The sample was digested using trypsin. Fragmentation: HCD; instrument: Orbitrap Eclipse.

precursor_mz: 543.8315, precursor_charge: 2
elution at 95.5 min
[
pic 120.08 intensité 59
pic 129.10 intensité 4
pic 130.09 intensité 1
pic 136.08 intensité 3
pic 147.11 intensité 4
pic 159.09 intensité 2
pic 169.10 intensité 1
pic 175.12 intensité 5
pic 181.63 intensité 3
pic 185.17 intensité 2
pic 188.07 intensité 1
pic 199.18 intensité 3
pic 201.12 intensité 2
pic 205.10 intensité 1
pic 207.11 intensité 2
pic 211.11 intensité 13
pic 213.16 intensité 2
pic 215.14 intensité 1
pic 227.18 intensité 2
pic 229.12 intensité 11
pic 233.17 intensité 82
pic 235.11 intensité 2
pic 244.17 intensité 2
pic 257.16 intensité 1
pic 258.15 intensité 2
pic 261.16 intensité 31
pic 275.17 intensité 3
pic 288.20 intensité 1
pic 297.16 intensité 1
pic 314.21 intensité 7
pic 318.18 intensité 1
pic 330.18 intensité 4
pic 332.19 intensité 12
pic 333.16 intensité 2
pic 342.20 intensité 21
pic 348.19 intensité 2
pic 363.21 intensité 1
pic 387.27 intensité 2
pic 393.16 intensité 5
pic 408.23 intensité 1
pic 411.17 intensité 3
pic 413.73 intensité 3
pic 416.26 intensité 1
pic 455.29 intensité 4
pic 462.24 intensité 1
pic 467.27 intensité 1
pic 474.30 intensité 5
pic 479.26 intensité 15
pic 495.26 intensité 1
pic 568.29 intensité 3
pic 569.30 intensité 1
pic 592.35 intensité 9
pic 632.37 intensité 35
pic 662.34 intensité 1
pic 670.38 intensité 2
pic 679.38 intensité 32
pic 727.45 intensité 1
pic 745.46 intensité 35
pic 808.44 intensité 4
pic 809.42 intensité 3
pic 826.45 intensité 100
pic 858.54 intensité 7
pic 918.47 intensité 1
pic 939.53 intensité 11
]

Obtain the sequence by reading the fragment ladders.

With m/z 543.8315 and charge 2+, the precursor has a neutral mass of 1085.648 Da.

y series, read from the C-terminus, starting from water plus a proton (19.018):
y1 175.12: +156.10 = R
y2 288.20: +113.08 = L/I
y3 387.27: +99.07 = V
y4 474.30: +87.03 = S
y6 632.37: +158.07 = perhaps A + S, or G + T (order unknown)
y7 745.46: +113.09 = L/I
y8 858.54: +113.08 = L/I
Spacing between the final y ion and MH+: 228.12 = perhaps D + L/I, or E + V (order unknown)

b ladder as read from the N-terminus, with a proton (1.007) as the base:
b2 229.12: +228.11 = perhaps D + L/I, or E + V, or M + P (order unknown)
b3 342.20: +113.08 = L/I
b4 455.29: +113.09 = L/I

These steps get as far as [228.11 Da]LL[158.07 Da]SVLR, leaving the gaps open. Mass does not tell L from I, so L stands for either.

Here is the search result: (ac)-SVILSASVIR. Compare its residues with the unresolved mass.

The gap of 228.11 is (ac)-SV, calculated 228.111.
The gap of 158.07 is SA, calculated 158.069.
Total: 1085.644 Da calculated, 1085.648 Da from the precursor.

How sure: high
Interpreted peaks: 632.37 [y6], 745.46 [y7], 342.20 [b3], 211.11 [b2-H2O], 229.12 [b2], 314.21 [a3], 858.54 [y8], 474.30 [y4], 175.12 [y1], 455.29 [b4], 201.12 [a2], 258.15 [internal ASV], 387.27 [y3], 727.45 [y7-H2O], 288.20 [y2]
Likely interfering peptide: FLFSLFGQK, 2+, precursor 543.80. Ions: 147.11 [y1], 261.16 [b2], 275.17 [y2], 332.19 [y3], 408.23 [b3], 479.26 [y4], 495.26 [b4], 592.35 [y5], 679.38 [y6], 826.45 [y7], 939.53 [y8]